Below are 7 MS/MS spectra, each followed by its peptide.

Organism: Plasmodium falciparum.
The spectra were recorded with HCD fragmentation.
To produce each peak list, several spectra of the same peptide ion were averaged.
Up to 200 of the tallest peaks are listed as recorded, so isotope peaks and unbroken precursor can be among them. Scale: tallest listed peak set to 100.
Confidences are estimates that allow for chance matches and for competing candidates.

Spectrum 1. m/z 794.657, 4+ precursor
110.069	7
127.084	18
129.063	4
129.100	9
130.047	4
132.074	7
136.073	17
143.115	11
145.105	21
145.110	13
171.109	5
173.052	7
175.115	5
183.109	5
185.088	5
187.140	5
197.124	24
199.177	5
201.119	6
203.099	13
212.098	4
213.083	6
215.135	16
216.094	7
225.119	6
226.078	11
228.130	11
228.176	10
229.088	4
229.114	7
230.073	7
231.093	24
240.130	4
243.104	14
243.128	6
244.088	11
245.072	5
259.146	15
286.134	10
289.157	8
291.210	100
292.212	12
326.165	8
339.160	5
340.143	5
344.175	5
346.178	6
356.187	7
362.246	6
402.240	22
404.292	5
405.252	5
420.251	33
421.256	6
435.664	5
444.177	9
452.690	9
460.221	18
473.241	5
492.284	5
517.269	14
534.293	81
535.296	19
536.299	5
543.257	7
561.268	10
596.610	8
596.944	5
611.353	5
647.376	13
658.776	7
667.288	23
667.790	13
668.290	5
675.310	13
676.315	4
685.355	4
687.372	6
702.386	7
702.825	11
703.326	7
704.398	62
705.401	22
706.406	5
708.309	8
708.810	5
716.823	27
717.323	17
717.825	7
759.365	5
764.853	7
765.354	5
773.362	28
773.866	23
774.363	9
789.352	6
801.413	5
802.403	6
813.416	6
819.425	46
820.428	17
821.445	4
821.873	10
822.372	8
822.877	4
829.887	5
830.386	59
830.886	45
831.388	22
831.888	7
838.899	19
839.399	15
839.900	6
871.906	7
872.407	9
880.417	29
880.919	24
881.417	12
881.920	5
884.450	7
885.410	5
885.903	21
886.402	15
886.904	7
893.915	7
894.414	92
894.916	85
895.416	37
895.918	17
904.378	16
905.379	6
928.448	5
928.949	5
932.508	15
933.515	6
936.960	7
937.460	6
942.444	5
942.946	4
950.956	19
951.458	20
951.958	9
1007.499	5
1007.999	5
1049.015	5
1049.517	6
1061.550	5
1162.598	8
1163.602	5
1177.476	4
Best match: (itraq4)-NSNTNNDASDRVINQILTEIDGINEK(itraq4)
P(correct): 0.99
Lower-ranked matches: -
Explained intensity: 79% | Protein match: Putative cell division cycle ATPase (PF07_0047, P46468) | Taxon: Plasmodium falciparum
Peak annotations: 143.12: int(GI-CO), 145.11: intact tag, 171.11: int(GI), 173.05: int(DG), 187.14: int(LT-CO), 197.12: int(LT-H2O), 201.12: int(ID-CO), 203.10: int(TE-CO), 213.08: int(TE-H2O), 215.14: int(LT), 216.09: int(NT), 225.12: int(EI-H2O), 226.08: int(NE-H2O), 228.13: int(IN), 229.09: int(NN), 229.11: int(ID), 230.07: int(ND), 231.09: int(TE), 243.10: int(NQ), 243.13: int(EI), 244.09: int(NE), 259.15: b1, 286.13: int(IDG), 291.21: y1, 292.21: y1 isotope, 326.17: int(LTE-H2O), 344.18: int(LTE), 346.18: b2, 356.19: int(INQ), 402.24: y2-H2O, 420.25: y2, 421.26: y2 isotope, 444.18: int(NTNN), 460.22: b3, 517.27: y3-NH3, 534.29: y3, 535.30: y3 isotope, 536.30: y3 2nd isotope, 543.26: b4-H2O, 561.27: b4, 647.38: y4, 658.78: b11-NH3(2+), 667.29: b11(2+), 667.79: b11(2+) isotope, 668.29: b11(2+) 2nd isotope, 675.31: b5, 676.32: b5 isotope, 687.37: y5-NH3, 704.40: y5, 705.40: y5 isotope, 706.41: y5 2nd isotope, 708.31: b12-NH3(2+), 708.81: b12-NH3(2+) isotope, 716.82: b12(2+), 717.32: b12(2+) isotope, 717.83: b12(2+) 2nd isotope, 764.85: b13-NH3(2+), 765.35: b13-NH3(2+) isotope, 773.36: b13(2+), 773.87: b13(2+) isotope, 774.36: b13(2+) 2nd isotope, 789.35: b6, 801.41: y6-H2O, 802.40: y6-NH3, 819.43: y6, 820.43: y6 isotope, 821.45: y6 2nd isotope, 821.87: b14-NH3(2+), 822.37: b14-NH3(2+) isotope, 822.88: b14-NH3(2+) 2nd isotope, 830.39: b14(2+), 830.89: b14(2+) isotope, 831.39: b14(2+) 2nd isotope, 831.89: b14(2+) 3rd isotope, 885.41: b15-H2O(2+), 885.90: b15-NH3(2+), 886.40: b15-NH3(2+) isotope, 886.90: b15-NH3(2+) 2nd isotope, 894.41: b15(2+), 894.92: b15(2+) isotope, 895.42: b15(2+) 2nd isotope, 895.92: b15(2+) 3rd isotope, 904.38: b7, 905.38: b7 isotope, 932.51: y7, 933.52: y7 isotope, 942.44: b16-NH3(2+), 942.95: b16-NH3(2+) isotope, 950.96: b16(2+), 951.46: b16(2+) isotope, 951.96: b16(2+) 2nd isotope, 1007.50: b17(2+), 1008.00: b17(2+) isotope, 1049.02: b18-H2O(2+), 1049.52: b18-H2O(2+) isotope, 1061.55: y8, 1162.60: y9, 1163.60: y9 isotope, 1177.48: b10

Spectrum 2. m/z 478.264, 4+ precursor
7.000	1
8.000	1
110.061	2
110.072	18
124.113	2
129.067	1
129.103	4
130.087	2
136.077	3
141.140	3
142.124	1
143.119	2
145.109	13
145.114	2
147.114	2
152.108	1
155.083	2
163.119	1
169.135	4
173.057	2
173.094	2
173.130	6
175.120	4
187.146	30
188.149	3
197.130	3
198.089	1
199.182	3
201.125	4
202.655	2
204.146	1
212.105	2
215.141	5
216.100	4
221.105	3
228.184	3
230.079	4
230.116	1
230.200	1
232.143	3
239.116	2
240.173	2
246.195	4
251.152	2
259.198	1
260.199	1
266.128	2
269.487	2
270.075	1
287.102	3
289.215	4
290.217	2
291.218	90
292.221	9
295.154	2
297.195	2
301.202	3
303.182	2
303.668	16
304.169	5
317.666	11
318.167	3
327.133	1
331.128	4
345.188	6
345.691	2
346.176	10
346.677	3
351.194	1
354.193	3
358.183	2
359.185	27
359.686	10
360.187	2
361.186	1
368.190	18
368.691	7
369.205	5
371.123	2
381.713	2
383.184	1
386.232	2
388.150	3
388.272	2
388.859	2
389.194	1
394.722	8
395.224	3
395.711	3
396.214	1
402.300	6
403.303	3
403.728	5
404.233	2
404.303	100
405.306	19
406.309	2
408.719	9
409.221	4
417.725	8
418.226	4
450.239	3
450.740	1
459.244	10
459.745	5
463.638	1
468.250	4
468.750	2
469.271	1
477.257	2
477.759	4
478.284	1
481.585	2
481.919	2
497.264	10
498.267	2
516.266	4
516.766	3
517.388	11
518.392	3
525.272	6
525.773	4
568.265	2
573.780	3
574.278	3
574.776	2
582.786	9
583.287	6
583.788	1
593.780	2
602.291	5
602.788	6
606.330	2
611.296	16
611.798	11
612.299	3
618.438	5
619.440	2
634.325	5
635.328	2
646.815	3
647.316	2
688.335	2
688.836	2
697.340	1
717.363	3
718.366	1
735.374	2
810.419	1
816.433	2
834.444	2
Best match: (itraq4)-SHQHTVTNDGATILK(itraq4)
P(correct): 0.99
Lower-ranked matches: -
Explained intensity: 78%
Peak annotations: 110.07: immonium H, 129.07: int(GA), 145.11: intact tag, 155.08: int(AT-H2O), 173.06: int(DG), 173.09: int(AT), 173.13: int(TV-CO), 187.15: int(TI-CO), 188.15: int(TI-CO) isotope, 197.13: int(TI-H2O), 198.09: int(TN-H2O), 201.13: int(TV), 202.66: y2(2+), 204.15: a1, 212.11: int(GAT-H2O), 215.14: int(TI), 216.10: int(TN), 221.11: int(HT-H2O), 230.08: int(ND), 230.12: int(GAT), 232.14: b1, 239.12: int(HT), 259.20: y3(2+), 266.13: int(HQ), 287.10: int(NDG), 291.22: y1, 292.22: y1 isotope, 317.67: b4(2+), 318.17: b4(2+) isotope, 331.13: int(TND), 351.19: b2-H2O, 359.19: b5-H2O(2+), 359.69: b5-H2O(2+) isotope, 360.19: b5-H2O(2+) 2nd isotope, 368.19: b5(2+), 368.69: b5(2+) isotope, 369.21: b2, 388.15: int(TNDG), 388.86: b9(3+), 389.19: b9(3+) isotope, 404.30: y2, 405.31: y2 isotope, 406.31: y2 2nd isotope, 408.72: b6-H2O(2+), 409.22: b6-H2O(2+) isotope, 417.73: b6(2+), 418.23: b6(2+) isotope, 459.24: b7-H2O(2+), 459.75: b7-H2O(2+) isotope, 468.25: b7(2+), 468.75: b7(2+) isotope, 469.27: a3, 497.26: b3, 498.27: b3 isotope, 516.27: b8-H2O(2+), 516.77: b8-H2O(2+) isotope, 517.39: y3, 518.39: y3 isotope, 525.27: b8(2+), 525.77: b8(2+) isotope, 573.78: b9-H2O(2+), 574.28: b9-NH3(2+), 574.78: b9-NH3(2+) isotope, 582.79: b9(2+), 583.29: b9(2+) isotope, 583.79: b9(2+) 2nd isotope, 602.29: b10-H2O(2+), 602.79: b10-NH3(2+), 606.33: a4, 611.30: b10(2+), 611.80: b10(2+) isotope, 612.30: b10(2+) 2nd isotope, 618.44: y4, 619.44: y4 isotope, 634.33: b4, 635.33: b4 isotope, 646.82: b11(2+), 647.32: b11(2+) isotope, 688.34: b12-H2O(2+), 688.84: b12-H2O(2+) isotope, 697.34: b12(2+), 717.36: b5-H2O, 718.37: b5-H2O isotope, 735.37: b5, 810.42: b14(2+), 816.43: b6-H2O, 834.44: b6

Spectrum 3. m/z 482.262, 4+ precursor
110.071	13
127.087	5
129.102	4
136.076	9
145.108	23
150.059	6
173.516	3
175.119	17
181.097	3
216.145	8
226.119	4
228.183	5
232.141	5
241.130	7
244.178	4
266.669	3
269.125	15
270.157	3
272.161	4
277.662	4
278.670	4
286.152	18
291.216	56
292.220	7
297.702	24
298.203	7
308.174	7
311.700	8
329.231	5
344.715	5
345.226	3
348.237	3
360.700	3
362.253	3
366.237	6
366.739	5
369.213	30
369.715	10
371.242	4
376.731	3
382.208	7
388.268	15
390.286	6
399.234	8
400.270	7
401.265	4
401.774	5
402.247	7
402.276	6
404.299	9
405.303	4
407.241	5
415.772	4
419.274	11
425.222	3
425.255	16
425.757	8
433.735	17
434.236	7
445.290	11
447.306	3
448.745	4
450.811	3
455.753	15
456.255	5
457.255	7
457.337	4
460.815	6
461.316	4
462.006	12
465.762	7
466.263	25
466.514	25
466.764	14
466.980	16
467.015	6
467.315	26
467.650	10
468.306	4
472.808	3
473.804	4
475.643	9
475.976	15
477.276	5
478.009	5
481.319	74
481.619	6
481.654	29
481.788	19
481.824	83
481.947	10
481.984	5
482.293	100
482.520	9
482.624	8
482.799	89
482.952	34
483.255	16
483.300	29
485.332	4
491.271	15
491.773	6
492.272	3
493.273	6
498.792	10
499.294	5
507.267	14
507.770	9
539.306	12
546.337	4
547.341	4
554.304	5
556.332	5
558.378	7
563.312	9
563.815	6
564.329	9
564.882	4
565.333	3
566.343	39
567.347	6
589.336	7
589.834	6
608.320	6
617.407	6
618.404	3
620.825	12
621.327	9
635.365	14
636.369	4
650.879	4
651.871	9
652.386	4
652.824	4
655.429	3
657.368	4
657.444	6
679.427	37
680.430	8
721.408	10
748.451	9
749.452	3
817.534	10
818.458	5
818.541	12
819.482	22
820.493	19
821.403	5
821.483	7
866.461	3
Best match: (itraq4)-RLAHDEFPM(ox)LPQRR
P(correct): 0.99
Lower-ranked matches: -
Explained intensity: 19%
Peak annotations: 110.07: immonium H, 145.11: intact tag, 175.12: y1, 270.16: y4-NH3(2+), 278.67: y4(2+), 311.70: b4(2+), 360.70: b5-NH3(2+), 369.21: b5(2+), 369.72: b5(2+) isotope, 425.22: b6-NH3(2+), 425.26: y7-CH4SO(2+), 425.76: y7-CH4SO(2+) isotope, 433.74: b6(2+), 434.24: b6(2+) isotope, 448.75: y7-NH3(2+), 457.26: y7(2+), 457.34: a3, 466.26: precursor-CH4SO(4+), 466.51: precursor-CH4SO(4+) isotope, 466.76: precursor-CH4SO(4+) 2nd isotope, 467.02: precursor-CH4SO(4+) 3rd isotope, 468.31: b3-NH3, 478.01: precursor-NH3(4+), 485.33: b3, 507.27: b7(2+), 507.77: b7(2+) isotope, 539.31: y4-NH3, 556.33: y4, 620.83: y10-CH4SO(2+), 621.33: y10-CH4SO(2+) isotope, 652.39: y5-NH3, 652.82: y10(2+), 866.46: b6

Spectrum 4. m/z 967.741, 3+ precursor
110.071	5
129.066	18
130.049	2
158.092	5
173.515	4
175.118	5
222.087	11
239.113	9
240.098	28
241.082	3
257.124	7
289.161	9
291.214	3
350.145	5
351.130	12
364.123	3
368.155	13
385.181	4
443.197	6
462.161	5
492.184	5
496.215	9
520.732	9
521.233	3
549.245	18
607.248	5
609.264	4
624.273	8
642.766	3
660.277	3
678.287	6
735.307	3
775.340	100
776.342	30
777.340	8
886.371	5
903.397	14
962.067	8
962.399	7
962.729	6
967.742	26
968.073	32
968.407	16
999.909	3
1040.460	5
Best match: (itraq4)-Q(pyro)QQQQQQEAYDDEDHQPEMEGGR
P(correct): 0.90
Lower-ranked matches: -
Explained intensity: 70%
Peak annotations: 110.07: immonium H, 158.09: y1-NH3, 175.12: y1, 257.12: int(QQ), 289.16: y3, 385.18: int(QQQ), 443.20: y8-H2O(2+), 520.73: y9(2+), 521.23: y9(2+) isotope, 549.25: y5, 642.77: y11(2+), 660.28: y6-H2O, 678.29: y6, 775.34: y7, 776.34: y7 isotope, 777.34: y7 2nd isotope, 886.37: y8-NH3, 903.40: y8, 962.07: precursor-NH3(3+), 962.40: precursor-NH3(3+) isotope, 962.73: precursor-NH3(3+) 2nd isotope, 967.74: precursor(3+), 968.07: precursor(3+) isotope, 968.41: precursor(3+) 2nd isotope, 999.91: b15(2+), 1040.46: y9

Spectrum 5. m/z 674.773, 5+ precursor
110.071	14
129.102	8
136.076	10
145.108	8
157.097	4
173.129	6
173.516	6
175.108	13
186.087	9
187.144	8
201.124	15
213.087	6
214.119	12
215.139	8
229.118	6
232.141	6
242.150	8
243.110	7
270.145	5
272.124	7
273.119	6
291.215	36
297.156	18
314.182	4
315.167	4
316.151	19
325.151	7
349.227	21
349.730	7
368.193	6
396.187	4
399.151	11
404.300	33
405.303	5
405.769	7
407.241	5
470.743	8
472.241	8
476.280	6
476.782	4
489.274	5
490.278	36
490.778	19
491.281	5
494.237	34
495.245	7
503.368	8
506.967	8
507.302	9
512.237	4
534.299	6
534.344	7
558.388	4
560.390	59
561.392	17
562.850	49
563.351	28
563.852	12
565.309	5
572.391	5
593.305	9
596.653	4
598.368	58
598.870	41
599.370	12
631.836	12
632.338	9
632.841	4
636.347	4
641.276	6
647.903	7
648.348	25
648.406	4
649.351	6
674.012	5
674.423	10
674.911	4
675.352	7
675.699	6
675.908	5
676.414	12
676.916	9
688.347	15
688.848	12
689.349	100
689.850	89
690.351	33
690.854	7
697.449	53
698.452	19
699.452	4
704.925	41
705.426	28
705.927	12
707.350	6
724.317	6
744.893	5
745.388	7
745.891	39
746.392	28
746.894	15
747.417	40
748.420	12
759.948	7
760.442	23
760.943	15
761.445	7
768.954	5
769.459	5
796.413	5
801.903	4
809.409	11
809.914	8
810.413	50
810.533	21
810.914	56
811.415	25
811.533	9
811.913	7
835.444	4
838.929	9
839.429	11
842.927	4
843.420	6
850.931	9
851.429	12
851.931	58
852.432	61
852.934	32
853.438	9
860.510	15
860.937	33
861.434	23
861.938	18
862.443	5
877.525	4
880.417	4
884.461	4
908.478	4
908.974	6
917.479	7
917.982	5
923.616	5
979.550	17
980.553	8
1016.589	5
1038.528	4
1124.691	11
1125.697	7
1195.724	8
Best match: (itraq4)-SFDVNK(itraq4)PGEDIETLQGGVAGGSILHGVLK(itraq4)
P(correct): 0.99
Lower-ranked matches: -
Explained intensity: 80%
Peak annotations: 110.07: immonium H, 129.10: int(GV-CO), 145.11: intact tag, 157.10: int(GV), 173.13: int(SI-CO), 186.09: int(QG), 187.14: int(TL-CO), 201.12: int(SI), 214.12: int(VN), 215.14: int(TL), 229.12: int(DI), 232.14: b1, 242.15: int(LQ), 243.11: int(QGG), 273.12: int(AGGS), 291.22: y1, 315.17: int(GGSI), 349.23: y5(2+), 349.73: y5(2+) isotope, 399.15: int(PGED), 404.30: y2, 405.30: y2 isotope, 405.77: y6(2+), 407.24: int(LHGV), 472.24: int(ETLQ), 490.28: b6(2+), 490.78: b6(2+) isotope, 491.28: b6(2+) 2nd isotope, 494.24: b3, 495.25: b3 isotope, 503.37: y3, 512.24: int(PGEDI), 534.34: y9(2+), 560.39: y4, 561.39: y4 isotope, 562.85: y10(2+), 563.35: y10(2+) isotope, 563.85: y10(2+) 2nd isotope, 565.31: a4, 593.31: b4, 598.37: y11(2+), 598.87: y11(2+) isotope, 599.37: y11(2+) 2nd isotope, 631.84: b9(2+), 632.34: b9(2+) isotope, 632.84: b9(2+) 2nd isotope, 641.28: int(PGEDIE), 647.90: y12(2+), 648.41: y12(2+) isotope, 676.41: y13(2+), 676.92: y13(2+) isotope, 689.35: b10(2+), 689.85: b10(2+) isotope, 690.35: b10(2+) 2nd isotope, 690.85: b10(2+) 3rd isotope, 697.45: y5, 698.45: y5 isotope, 699.45: y5 2nd isotope, 704.93: y14(2+), 705.43: y14(2+) isotope, 705.93: y14(2+) 2nd isotope, 707.35: b5, 745.89: b11(2+), 746.39: b11(2+) isotope, 746.89: b11(2+) 2nd isotope, 759.95: y15-H2O(2+), 760.44: y15-NH3(2+), 760.94: y15-NH3(2+) isotope, 761.45: y15-NH3(2+) 2nd isotope, 768.95: y15(2+), 769.46: y15(2+) isotope, 801.90: b12-NH3(2+), 810.41: b12(2+), 810.53: y6, 810.91: b12(2+) isotope, 811.42: b12(2+) 2nd isotope, 811.53: y6 isotope, 811.91: b12(2+) 3rd isotope, 851.93: b13-H2O(2+), 852.43: b13-H2O(2+) isotope, 852.93: b13-H2O(2+) 2nd isotope, 853.44: b13-H2O(2+) 3rd isotope, 860.94: b13(2+), 861.43: b13(2+) isotope, 861.94: b13(2+) 2nd isotope, 862.44: b13(2+) 3rd isotope, 908.48: b14-H2O(2+), 908.97: b14-H2O(2+) isotope, 917.48: b14(2+), 917.98: b14(2+) isotope, 923.62: y7, 979.55: b6, 980.55: b6 isotope, 1038.53: b17(2+), 1124.69: y10, 1125.70: y10 isotope, 1195.72: y11

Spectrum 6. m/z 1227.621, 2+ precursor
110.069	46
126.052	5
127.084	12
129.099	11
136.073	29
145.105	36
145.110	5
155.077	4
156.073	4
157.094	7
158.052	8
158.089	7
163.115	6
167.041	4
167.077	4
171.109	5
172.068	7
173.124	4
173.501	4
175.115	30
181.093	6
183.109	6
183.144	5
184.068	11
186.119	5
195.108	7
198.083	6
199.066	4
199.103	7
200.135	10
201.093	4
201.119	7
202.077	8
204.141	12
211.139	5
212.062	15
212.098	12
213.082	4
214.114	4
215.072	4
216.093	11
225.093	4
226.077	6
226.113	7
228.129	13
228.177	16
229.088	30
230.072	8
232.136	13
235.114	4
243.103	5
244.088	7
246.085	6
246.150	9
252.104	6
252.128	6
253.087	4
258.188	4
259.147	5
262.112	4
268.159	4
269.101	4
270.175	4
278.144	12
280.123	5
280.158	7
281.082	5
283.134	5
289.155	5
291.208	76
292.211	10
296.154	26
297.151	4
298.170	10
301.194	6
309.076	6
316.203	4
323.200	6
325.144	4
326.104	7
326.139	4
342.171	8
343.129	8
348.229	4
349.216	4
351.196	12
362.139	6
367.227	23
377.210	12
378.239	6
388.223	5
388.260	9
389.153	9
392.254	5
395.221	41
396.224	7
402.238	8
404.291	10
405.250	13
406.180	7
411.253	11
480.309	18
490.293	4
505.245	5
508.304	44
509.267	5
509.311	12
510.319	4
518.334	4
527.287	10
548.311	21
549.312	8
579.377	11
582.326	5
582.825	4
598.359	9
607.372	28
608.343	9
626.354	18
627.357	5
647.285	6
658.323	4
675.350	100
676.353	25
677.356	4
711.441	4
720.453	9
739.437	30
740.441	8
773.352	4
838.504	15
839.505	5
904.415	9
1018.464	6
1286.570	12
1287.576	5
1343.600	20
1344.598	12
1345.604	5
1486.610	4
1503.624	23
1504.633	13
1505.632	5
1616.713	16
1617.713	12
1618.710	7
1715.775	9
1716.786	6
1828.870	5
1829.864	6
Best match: (itraq4)-SPPTVLVIC(cam)GPGNNGGDGLVC(cam)AR
P(correct): 0.99
Lower-ranked matches: -
Explained intensity: 53%
Peak annotations: 145.11: intact tag, 158.09: y1-NH3, 175.12: y1, 204.14: a1, 212.10: int(GPG), 229.09: int(NGG), 230.07: int(GGD), 232.14: b1, 246.15: y2, 270.18: int(GLV), 278.14: int(PPT-H2O), 280.16: int(PTV-H2O), 296.15: int(PPT), 298.17: int(PTV), 301.19: a2, 326.14: int(GPGN), 343.13: int(GNNG), 389.15: y3-NH3, 395.22: int(PPTV), 396.22: int(PPTV) isotope, 406.18: y3, 411.25: int(PTVL), 505.25: y4, 508.30: int(PPTVL), 509.27: b4-H2O, 509.31: int(PPTVL) isotope, 510.32: int(PTVLV), 527.29: b4, 598.36: a5, 607.37: int(PPTVLV), 608.34: b5-H2O, 626.35: b5, 627.36: b5 isotope, 658.32: y6-NH3, 675.35: y6, 676.35: y6 isotope, 677.36: y6 2nd isotope, 711.44: a6, 739.44: b6, 740.44: b6 isotope, 773.35: y7-NH3, 838.50: b7, 839.51: b7 isotope, 904.42: y9, 1018.46: y10, 1286.57: y13, 1287.58: y13 isotope, 1343.60: y14, 1344.60: y14 isotope, 1345.60: y14 2nd isotope, 1486.61: y15-NH3, 1503.62: y15, 1504.63: y15 isotope, 1505.63: y15 2nd isotope, 1616.71: y16, 1617.71: y16 isotope, 1618.71: y16 2nd isotope, 1715.78: y17, 1716.79: y17 isotope, 1828.87: y18, 1829.86: y18 isotope

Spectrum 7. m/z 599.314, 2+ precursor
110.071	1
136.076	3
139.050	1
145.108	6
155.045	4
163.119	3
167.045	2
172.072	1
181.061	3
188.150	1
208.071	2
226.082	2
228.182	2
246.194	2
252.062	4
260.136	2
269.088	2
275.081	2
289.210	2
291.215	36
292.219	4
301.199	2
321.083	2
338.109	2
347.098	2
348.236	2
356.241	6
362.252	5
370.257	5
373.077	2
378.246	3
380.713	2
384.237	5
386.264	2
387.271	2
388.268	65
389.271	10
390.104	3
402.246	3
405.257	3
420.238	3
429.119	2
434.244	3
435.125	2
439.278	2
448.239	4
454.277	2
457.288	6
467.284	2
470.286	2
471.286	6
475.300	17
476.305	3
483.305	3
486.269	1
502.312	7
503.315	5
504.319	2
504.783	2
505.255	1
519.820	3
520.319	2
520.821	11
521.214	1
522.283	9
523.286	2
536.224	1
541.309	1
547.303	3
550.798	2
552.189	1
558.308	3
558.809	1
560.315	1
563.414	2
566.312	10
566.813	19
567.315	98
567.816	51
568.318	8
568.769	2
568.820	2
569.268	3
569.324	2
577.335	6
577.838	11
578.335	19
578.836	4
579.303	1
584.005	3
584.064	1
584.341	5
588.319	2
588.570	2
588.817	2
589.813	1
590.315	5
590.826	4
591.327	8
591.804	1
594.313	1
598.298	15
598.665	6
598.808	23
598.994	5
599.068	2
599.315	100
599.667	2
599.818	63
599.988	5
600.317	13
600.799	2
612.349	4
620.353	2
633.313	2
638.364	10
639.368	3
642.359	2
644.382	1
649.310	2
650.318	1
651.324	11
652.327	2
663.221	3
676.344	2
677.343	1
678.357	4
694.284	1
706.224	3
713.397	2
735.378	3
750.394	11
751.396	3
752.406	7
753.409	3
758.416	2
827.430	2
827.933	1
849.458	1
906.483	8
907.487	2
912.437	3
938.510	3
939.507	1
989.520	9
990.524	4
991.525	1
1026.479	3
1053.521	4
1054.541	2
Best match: (itraq4)-M(ox)GVVEC(cam)AK(itraq4)
P(correct): 0.99
Lower-ranked matches: -
Explained intensity: 48%
Peak annotations: 145.11: intact tag, 291.22: y1, 292.22: y1 isotope, 362.25: y2, 384.24: b3-CH4SO, 420.24: a3, 448.24: b3, 483.31: b4-CH4SO, 505.26: y3-NH3, 522.28: y3, 523.29: y3 isotope, 547.30: b4, 567.32: precursor-CH4SO(2+), 567.82: precursor-CH4SO(2+) isotope, 568.32: precursor-CH4SO(2+) 2nd isotope, 568.82: precursor-CH4SO(2+) 3rd isotope, 599.32: precursor(2+), 599.82: precursor(2+) isotope, 600.32: precursor(2+) 2nd isotope, 612.35: b5-CH4SO, 633.31: y4-H2O, 651.32: y4, 652.33: y4 isotope, 676.34: b5, 677.34: b5 isotope, 750.39: y5, 751.40: y5 isotope, 849.46: y6, 906.48: y7, 907.49: y7 isotope